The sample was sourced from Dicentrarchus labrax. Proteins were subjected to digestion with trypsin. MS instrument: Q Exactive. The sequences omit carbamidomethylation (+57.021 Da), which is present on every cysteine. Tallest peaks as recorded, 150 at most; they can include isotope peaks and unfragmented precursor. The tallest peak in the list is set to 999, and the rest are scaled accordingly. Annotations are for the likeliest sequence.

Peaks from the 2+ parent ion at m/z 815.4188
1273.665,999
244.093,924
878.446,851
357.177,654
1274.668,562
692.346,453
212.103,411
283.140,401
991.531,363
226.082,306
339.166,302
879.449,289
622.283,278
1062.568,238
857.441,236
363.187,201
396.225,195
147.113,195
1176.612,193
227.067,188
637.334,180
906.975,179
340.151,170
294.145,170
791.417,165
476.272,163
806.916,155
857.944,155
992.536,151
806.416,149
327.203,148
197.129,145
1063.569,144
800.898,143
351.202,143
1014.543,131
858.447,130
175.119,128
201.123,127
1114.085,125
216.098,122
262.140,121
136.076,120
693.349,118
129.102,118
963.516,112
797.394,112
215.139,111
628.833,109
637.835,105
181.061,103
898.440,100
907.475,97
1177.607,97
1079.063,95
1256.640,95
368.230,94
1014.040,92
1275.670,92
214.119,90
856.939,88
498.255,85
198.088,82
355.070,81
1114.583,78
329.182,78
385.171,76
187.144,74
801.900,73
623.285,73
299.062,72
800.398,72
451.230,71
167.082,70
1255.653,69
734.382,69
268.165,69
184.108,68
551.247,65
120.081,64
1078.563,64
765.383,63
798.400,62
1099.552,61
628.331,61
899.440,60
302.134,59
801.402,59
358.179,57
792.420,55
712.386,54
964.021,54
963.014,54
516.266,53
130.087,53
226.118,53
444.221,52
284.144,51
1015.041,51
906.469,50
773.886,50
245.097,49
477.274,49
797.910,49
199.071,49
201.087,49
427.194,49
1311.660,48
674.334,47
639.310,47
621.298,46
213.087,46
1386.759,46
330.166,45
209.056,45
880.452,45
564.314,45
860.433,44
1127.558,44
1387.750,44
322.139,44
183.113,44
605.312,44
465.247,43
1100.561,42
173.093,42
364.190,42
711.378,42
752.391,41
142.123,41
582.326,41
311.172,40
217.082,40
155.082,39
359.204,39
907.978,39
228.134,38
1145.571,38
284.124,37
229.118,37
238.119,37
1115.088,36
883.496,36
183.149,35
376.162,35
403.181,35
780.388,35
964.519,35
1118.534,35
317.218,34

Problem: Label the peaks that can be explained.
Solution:
147.113: y1+
262.140: y2+
363.187: y3+
476.272: y4+
605.312: y5+
692.346: y6+
791.417: y7+
878.446: y8+
991.531: y9+
1062.568: y10+
1176.612: y11+
1273.665: y12+
637.334: y12++
1386.759: y13+
244.093: b2+
357.177: b3+
639.310: b6+
752.391: b7+
129.102: y1-H2O+
130.087: y1-NH3+
674.334: y6-H2O+
860.433: y8-H2O+
1255.653: y12-H2O+
1256.640: y12-NH3+
628.331: y12-H2O++
226.082: b2-H2O+
227.067: b2-NH3+
339.166: b3-H2O+
340.151: b3-NH3+
551.247: b5-NH3+
621.298: b6-H2O+
622.283: b6-NH3+
734.382: b7-H2O+
216.098: a2+
329.182: a3+
806.416: p-H2O++
183.113: internal LS-H2O
184.108: internal PN-CO
187.144: internal LT-CO
197.129: internal LT-H2O
199.071: internal SE-H2O
201.123: internal LS
212.103: internal PN
215.139: internal LT
217.082: internal SE
229.118: internal DL
283.140: internal PNA
330.166: internal SEL
396.225: internal LPNA
403.181: internal SVSE
582.326: internal PNALSV
245.097: b2+ 13C
284.144: internal PNA 13C
358.179: b3+ 13C
364.190: y3+ 13C
477.274: y4+ 13C
623.285: b6-NH3+ 13C
637.835: y12++ 13C
693.349: y6+ 13C
792.420: y7+ 13C
806.916: p-H2O++ 13C
879.449: y8+ 13C
880.452: y8+ 13C2
992.536: y9+ 13C
1063.569: y10+ 13C
1177.607: y11+ 13C
1274.668: y12+ 13C
1275.670: y12+ 13C2

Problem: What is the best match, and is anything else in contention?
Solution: QDLPNALSVSELTDK, 99%